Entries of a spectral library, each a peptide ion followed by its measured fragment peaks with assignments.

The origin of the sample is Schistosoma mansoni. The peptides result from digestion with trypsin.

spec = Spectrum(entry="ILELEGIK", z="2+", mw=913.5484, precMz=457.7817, ms2=[(69.070,3),(72.081,11),(74.060,2),(84.045,6,"Imm-E-H2O"),(84.081,8,"Imm-K-NH3"),(86.097,100,"Imm-L/I"),(87.056,1),(88.040,2),(101.071,3),(102.055,6,"Imm-E"),(110.071,6),(120.081,14),(129.102,11,"y1-H2O"),(130.065,3),(130.086,9,"y1-NH3"),(136.076,7),(139.123,14),(147.113,10,"y1"),(149.023,4),(157.133,2),(170.060,2),(173.128,2),(175.119,9),(181.061,2),(185.128,2),(185.165,2),(187.072,2,"int. EG"),(187.144,17),(197.128,3),(199.071,2),(199.180,11,"a2"),(201.123,3),(215.138,6,"int. LE-CO"),(225.123,2,"int. LE-H2O"),(227.066,2),(227.175,3,"b2"),(229.117,2),(233.164,4),(243.133,4,"int. LE"),(245.076,2),(255.111,2),(256.165,2),(258.144,3),(261.159,2),(285.227,4),(286.175,3),(288.202,3),(300.155,4,"int. LEG"),(304.187,2),(315.177,2),(317.218,5,"y3"),(340.149,2),(411.182,2),(429.195,2,"int. ELEG"),(446.261,2,"y4"),(473.282,5),(488.309,2),(557.328,2),(559.345,6,"y5"),(588.309,3),(688.389,5,"y6"),(701.392,6),(801.471,2,"y7"),(833.535,2)])
Estimated confidence: 0.99

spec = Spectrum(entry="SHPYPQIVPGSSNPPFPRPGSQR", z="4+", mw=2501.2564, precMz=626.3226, ms2=[(175.119,15,"y1"),(199.108,9),(221.093,2),(225.099,13,"b2"),(225.125,2),(226.119,16,"int. PQ"),(233.128,18,"int. PY-CO"),(238.311,2),(242.151,3,"int. QI"),(248.162,10),(259.109,2),(261.124,10,"int. PY"),(262.152,3),(276.134,4),(288.203,3),(300.152,2),(311.136,2),(313.389,3),(322.153,3,"b3"),(329.147,2,"int. PGSS"),(339.204,7,"int. PQI"),(359.193,2),(362.171,3),(377.204,2),(380.158,4),(394.606,8),(394.639,5),(408.152,8),(457.217,2,"a4"),(485.216,21,"b4"),(486.235,11,"int. PYPQ"),(490.289,2),(517.311,3),(544.284,4,"y5"),(561.801,3),(569.811,13,"y10++"),(599.315,6,"int. PYPQI"),(603.372,4),(646.320,3),(710.325,63,"b6"),(713.863,3,"y13++"),(763.409,4),(780.413,9,"y7-NH3"),(782.896,3),(796.418,4),(802.906,10),(823.411,45,"b7"),(834.443,4),(891.464,43),(894.490,4,"a8"),(904.414,3),(922.485,4,"b8"),(982.329,3),(1024.533,7,"y9-NH3"),(1054.524,41),(1078.578,7),(1121.583,21,"y10-NH3"),(1141.328,3),(1424.694,4),(1483.739,13,"y14"),(1578.303,6),(1578.549,43),(1580.799,100,"y15"),(1727.526,4)])
Estimated confidence: 0.99